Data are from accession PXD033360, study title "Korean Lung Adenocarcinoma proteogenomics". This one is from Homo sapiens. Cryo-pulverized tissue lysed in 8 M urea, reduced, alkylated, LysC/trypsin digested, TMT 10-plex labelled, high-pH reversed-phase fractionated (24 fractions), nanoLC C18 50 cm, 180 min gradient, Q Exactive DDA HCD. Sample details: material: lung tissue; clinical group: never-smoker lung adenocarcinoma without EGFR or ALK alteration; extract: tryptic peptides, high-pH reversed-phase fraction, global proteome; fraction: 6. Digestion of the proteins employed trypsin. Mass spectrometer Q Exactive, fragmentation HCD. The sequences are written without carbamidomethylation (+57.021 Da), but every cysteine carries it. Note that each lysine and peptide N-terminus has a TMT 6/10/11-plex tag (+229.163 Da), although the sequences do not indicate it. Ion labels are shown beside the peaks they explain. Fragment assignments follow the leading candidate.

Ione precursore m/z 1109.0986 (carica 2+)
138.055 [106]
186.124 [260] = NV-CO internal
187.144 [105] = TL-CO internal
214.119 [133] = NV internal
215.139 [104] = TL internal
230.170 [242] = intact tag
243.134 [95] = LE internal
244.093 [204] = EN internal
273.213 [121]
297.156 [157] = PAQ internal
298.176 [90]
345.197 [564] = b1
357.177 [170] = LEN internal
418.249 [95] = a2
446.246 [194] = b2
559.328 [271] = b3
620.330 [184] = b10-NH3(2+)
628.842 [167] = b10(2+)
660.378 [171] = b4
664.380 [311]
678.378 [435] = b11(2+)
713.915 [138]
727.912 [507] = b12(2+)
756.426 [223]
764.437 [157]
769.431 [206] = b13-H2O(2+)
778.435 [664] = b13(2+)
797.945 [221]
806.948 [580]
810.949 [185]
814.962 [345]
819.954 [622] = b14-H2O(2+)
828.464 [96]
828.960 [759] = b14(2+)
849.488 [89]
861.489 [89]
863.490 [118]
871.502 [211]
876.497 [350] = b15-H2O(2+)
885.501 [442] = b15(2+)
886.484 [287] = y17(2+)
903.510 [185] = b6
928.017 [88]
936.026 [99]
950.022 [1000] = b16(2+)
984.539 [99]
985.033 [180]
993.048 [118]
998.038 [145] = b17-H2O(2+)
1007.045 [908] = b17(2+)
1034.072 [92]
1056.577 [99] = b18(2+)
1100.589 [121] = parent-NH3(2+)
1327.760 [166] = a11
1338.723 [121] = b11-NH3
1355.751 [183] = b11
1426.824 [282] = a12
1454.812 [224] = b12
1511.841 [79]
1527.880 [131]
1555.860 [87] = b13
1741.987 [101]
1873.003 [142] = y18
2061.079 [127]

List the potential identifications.
#1 DTLTSRPAQGVVTTLENVS | confident, 99%